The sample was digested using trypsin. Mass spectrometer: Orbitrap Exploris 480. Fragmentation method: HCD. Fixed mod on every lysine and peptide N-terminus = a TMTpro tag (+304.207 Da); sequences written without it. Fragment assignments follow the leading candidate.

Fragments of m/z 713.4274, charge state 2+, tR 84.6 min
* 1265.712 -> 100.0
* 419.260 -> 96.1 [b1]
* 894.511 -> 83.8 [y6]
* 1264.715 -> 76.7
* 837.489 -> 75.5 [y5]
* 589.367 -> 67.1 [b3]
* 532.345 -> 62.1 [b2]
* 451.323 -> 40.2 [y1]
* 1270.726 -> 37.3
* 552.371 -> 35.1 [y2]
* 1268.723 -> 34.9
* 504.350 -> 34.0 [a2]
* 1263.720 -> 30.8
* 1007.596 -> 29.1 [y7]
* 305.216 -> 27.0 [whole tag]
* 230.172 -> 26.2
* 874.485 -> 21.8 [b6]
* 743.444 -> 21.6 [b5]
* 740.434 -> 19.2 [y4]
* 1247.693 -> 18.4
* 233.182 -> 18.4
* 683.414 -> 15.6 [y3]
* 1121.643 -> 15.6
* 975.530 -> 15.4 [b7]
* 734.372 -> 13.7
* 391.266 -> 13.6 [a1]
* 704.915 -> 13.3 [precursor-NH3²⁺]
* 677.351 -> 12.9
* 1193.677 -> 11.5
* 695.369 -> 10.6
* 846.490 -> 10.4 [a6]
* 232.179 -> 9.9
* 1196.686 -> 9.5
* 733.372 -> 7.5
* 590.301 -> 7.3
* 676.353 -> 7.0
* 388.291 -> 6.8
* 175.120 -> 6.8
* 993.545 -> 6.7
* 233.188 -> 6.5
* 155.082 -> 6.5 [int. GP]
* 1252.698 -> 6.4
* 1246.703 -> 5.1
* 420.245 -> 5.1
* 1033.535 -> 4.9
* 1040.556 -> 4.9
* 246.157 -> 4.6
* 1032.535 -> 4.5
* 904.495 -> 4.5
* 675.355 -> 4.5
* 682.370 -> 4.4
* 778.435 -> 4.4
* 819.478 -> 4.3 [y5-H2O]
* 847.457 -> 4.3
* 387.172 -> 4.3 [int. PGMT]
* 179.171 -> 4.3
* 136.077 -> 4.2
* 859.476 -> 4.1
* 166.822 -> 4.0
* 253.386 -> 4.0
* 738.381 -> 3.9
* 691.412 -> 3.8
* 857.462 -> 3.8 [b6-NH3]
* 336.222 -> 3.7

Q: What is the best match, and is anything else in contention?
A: {"NLGPGMTK": "99%"}

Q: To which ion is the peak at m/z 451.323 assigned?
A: The ion y1 gives the peak at m/z 451.323; it corresponds to the last residue (K), charge 1+.

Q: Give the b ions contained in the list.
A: b1, b2, b3, b5, b6 and b7.

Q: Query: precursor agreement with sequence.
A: The error is +6.7 ppm relative to the theoretical m/z of 713.4226.